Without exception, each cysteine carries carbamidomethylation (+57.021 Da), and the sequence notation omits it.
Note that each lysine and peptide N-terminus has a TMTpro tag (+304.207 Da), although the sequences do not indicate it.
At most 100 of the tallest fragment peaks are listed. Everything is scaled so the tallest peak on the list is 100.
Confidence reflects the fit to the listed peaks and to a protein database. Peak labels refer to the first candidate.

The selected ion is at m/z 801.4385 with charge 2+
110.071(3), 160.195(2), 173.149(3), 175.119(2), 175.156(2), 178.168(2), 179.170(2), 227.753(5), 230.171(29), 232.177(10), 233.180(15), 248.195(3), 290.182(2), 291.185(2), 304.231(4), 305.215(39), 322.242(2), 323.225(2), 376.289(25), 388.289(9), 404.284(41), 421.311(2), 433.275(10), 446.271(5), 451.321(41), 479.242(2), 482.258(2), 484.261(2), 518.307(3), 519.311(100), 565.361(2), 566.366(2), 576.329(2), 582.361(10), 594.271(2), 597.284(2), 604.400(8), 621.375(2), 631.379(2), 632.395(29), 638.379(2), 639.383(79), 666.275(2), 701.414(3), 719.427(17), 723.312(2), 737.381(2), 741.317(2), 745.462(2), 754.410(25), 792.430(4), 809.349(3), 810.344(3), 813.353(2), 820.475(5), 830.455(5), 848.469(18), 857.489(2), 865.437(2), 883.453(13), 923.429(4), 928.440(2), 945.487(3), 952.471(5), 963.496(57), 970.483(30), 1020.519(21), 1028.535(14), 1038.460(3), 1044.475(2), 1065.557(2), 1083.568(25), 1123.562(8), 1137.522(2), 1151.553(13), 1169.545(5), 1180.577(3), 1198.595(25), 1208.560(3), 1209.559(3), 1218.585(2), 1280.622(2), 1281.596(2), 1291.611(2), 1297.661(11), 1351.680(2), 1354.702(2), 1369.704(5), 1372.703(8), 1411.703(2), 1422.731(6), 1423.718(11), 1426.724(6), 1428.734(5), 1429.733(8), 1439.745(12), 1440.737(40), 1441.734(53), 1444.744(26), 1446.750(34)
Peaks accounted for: y1+ (451.32), y2+ (582.36), y3+ (639.38), y4+ (754.41), y5+ (883.45), y6+ (970.48), y7+ (1083.57), y8+ (1198.60), b1+ (404.28), b2+ (519.31), b3+ (632.40), b4+ (719.43), b5+ (848.47), b6+ (963.50), b7+ (1020.52), b8+ (1151.55), y3-H2O+ (621.38), y4-NH3+ (737.38), y5-H2O+ (865.44), y6-H2O+ (952.47), y7-H2O+ (1065.56), y8-H2O+ (1180.58), b4-H2O+ (701.41), b5-H2O+ (830.46), b6-H2O+ (945.49), a1+ (376.29), a3+ (604.40), a5+ (820.48), a8+ (1123.56), p-H2O++ (792.43), whole tag (305.22)
Best hit: VDISEDGMK (confidence 99%)
Modified residues: only the fixed ones
Formula: C56[13C]14H118N12[15N]4O23S
Calculated monoisotopic mass: 1600.8628 Da
Mass error: -0.2 ppm
Intensity explained: 60%
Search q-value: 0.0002
From protein: Replication factor C subunit 5 (RFC5, P40937)
Taxon: Homo sapiens
Precursor neutral mass: 1600.862 Da
Residues whose order the peaks leave open: none

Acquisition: The sample was obtained from Homo sapiens. Protease used: trypsin. Ion dissociation was performed by HCD.